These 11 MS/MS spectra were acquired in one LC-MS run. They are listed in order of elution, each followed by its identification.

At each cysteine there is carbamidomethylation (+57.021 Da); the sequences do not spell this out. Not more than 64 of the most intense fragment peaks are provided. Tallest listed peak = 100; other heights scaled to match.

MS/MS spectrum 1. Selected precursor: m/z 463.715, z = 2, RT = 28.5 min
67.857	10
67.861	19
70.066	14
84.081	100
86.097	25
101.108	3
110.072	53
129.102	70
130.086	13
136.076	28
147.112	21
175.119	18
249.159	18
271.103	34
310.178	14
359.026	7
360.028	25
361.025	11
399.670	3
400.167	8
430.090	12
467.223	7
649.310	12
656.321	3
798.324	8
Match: KSEDPVHD
Estimated probability: 0.90
Chemical formula: C38H59N11O16
Intensity explained: 42%
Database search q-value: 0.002
Fragment ions: 70.066 [imm P] | 84.081 [imm K-NH3] | 101.108 [a1] | 110.072 [imm H] | 271.103 [y2] | 399.670 [y7(2+)] | 467.223 [y4] | 656.321 [b6] | 798.324 [y7]

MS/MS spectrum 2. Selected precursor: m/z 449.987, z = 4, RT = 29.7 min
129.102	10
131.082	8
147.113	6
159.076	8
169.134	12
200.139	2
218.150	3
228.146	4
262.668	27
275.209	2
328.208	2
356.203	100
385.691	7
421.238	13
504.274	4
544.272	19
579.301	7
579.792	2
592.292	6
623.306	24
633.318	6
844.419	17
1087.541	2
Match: RAQPVSAGSVSSEHEKK
Estimated probability: 0.99
Chemical formula: C74H125N25O27
Intensity explained: 70%
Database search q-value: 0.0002
Fragment ions: 129.102 [y1-H2O] | 131.082 [int(SA-CO)] | 147.113 [y1] | 159.076 [int(SA)] | 228.146 [b2] | 275.209 [y2] | 328.208 [a3] | 356.203 [b3] | 544.272 [y10(2+)] | 579.792 [y11(2+)] | 623.306 [y12(2+)] | 844.419 [y7] | 1087.541 [y10]

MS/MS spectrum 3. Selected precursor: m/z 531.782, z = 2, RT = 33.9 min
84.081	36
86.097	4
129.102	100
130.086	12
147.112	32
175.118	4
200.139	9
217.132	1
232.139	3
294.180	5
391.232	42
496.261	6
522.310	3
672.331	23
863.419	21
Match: AKDKNDPFK
Estimated probability: 0.99
Chemical formula: C47H75N13O15
Intensity explained: 95%
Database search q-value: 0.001
Fragment ions: 84.081 [imm K-NH3] | 129.102 [y1-H2O] | 130.086 [y1-NH3] | 147.112 [y1] | 200.139 [b2] | 294.180 [y2] | 391.232 [y3] | 496.261 [y8(2+)] | 672.331 [b6] | 863.419 [y7]

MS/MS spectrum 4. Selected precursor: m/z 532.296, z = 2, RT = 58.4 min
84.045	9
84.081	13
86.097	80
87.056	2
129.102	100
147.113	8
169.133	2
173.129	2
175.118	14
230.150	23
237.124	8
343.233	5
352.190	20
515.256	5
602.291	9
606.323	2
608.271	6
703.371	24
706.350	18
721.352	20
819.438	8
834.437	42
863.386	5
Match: TKLLSNMEK
Estimated probability: 0.85
Runners-up: another sequence or form (0.15)
Chemical formula: C45H82N12O15S
Intensity explained: 73%
Fragment ions: 84.045 [imm E-H2O] | 84.081 [imm K-NH3] | 86.097 [imm L/I] | 87.056 [imm N] | 129.102 [y1-H2O] | 147.113 [y1] | 230.150 [b2] | 343.233 [b3] | 608.271 [y5] | 721.352 [y6] | 834.437 [y7]

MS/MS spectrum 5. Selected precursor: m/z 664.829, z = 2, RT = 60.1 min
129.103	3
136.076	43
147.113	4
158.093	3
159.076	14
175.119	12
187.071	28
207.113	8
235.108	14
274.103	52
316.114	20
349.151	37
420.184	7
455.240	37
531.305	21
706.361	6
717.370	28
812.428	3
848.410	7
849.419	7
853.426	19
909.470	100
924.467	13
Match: YANAPAMQVAHR
Estimated probability: 0.90
Chemical formula: C57H89N19O16S
Intensity explained: 54%
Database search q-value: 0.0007
Fragment ions: 136.076 [imm Y] | 158.093 [y1-NH3] | 175.119 [y1] | 207.113 [a2] | 235.108 [b2] | 349.151 [b3] | 420.184 [b4] | 455.240 [y8(2+)] | 812.428 [y7] | 909.470 [y8]
Further peaks fit a co-eluting peptide: TGDMAFDAHVHK [z=2] - 147.113 [y1] | 159.076 [b2] | 274.103 [b3] | 706.361 [y6] | 853.426 [y7] | 924.467 [y8]

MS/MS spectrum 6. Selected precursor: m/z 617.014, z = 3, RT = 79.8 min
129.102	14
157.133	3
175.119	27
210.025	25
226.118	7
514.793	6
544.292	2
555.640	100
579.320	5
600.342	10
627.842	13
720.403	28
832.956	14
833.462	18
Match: LAPQGKPETRGDLPTLR
Estimated probability: 0.90
Chemical formula: C80H137N25O25
Intensity explained: 79%
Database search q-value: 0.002
Fragment ions: 157.133 [a2] | 175.119 [y1] | 514.793 [y9(2+)] | 555.640 [y15(3+)] | 579.320 [y10(2+)] | 627.842 [y11(2+)] | 720.403 [y13(2+)] | 832.956 [y15(2+)] | 833.462 [y15(2+) iso1]

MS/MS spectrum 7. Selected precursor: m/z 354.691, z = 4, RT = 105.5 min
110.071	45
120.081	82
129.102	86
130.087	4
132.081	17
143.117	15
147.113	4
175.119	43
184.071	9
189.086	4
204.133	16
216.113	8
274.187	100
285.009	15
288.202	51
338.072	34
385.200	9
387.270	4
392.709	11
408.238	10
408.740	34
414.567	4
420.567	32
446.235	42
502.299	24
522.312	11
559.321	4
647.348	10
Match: FKAADVHMEVLR
Estimated probability: 0.90
Chemical formula: C63H102N18O17S
Intensity explained: 35%
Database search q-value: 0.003
Fragment ions: 110.071 [imm H] | 120.081 [imm F] | 175.119 [y1] | 288.202 [y2] | 385.200 [b7(2+)] | 387.270 [y3] | 392.709 [y6(2+)] | 647.348 [y5]

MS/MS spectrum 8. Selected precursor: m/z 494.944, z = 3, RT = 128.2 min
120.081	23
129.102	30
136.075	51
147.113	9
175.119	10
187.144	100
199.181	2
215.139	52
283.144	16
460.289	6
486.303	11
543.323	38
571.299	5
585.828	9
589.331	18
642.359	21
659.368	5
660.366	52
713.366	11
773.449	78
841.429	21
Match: DRWIAAQVGPTLR
Estimated probability: 0.99
Chemical formula: C66H107N21O18
Intensity explained: 17%
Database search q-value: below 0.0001
Fragment ions: 175.119 [y1] | 486.303 [y4] | 543.323 [y5] | 571.299 [b4] | 713.366 [b6] | 841.429 [b7]

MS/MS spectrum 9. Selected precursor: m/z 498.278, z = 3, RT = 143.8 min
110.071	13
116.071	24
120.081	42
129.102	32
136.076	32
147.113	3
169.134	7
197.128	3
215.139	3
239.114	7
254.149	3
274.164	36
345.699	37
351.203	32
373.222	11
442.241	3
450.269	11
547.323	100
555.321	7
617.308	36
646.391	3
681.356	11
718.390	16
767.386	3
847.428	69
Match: LGRDLYEVPVGFK
Estimated probability: 0.99
Chemical formula: C70H109N17O19
Intensity explained: 75%
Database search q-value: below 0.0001
Fragment ions: 120.081 [imm F] | 129.102 [y1-H2O] | 136.076 [imm Y] | 147.113 [y1] | 169.134 [int(VP-CO)] | 197.128 [int(VP)] | 254.149 [int(PVG)] | 274.164 [y5(2+)] | 351.203 [y3] | 442.241 [b4] | 450.269 [y4] | 547.323 [y5] | 555.321 [b5] | 646.391 [y6] | 681.356 [y12-H2O(2+)] | 718.390 [b6] | 847.428 [b7]

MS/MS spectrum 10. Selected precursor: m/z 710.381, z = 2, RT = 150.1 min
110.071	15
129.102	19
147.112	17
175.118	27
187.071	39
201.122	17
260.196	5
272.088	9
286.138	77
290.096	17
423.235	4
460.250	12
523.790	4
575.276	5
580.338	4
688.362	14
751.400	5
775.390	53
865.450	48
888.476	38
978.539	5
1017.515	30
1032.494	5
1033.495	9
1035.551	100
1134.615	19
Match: GEVVGINSQIFTR
Estimated probability: 0.99
Chemical formula: C62H102N18O20
Intensity explained: 54%
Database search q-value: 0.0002
Fragment ions: 175.118 [y1] | 187.071 [b2] | 286.138 [b3] | 423.235 [y3] | 751.400 [y6] | 865.450 [y7] | 978.539 [y8] | 1035.551 [y9] | 1134.615 [y10]

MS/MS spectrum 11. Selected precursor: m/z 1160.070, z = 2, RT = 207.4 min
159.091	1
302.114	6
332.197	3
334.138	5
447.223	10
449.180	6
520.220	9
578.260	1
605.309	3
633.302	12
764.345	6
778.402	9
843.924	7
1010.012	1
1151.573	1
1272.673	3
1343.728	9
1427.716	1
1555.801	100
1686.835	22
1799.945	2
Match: WDFALMPDASQEQALEALRK
Estimated probability: 0.90
Chemical formula: C103H159N27O32S
Intensity explained: 98%
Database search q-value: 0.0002
Fragment ions: 159.091 [imm W] | 302.114 [b2] | 332.197 [int(FAL)] | 334.138 [int(DFA)] | 447.223 [int(DFAL)] | 449.180 [b3] | 520.220 [b4] | 605.309 [a5] | 633.302 [b5] | 764.345 [b6] | 778.402 [y14(2+)] | 843.924 [y15(2+)] | 1151.573 [precursor-NH3(2+)] | 1272.673 [y11] | 1343.728 [y12] | 1555.801 [y14] | 1686.835 [y15] | 1799.945 [y16]

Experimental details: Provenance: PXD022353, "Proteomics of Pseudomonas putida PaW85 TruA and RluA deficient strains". Material from Pseudomonas putida KT2440 was analysed. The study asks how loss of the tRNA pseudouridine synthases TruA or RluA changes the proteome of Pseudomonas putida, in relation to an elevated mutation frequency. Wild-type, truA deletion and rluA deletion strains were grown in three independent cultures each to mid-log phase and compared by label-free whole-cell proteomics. Experimental condition: strain: PaW85 (KT2440 isogenic); material: whole cells; genotype: wild type; medium: M9 glucose + casamino acids; time: mid-log phase. The enzyme used for digestion was trypsin. The instrument was LTQ Orbitrap XL.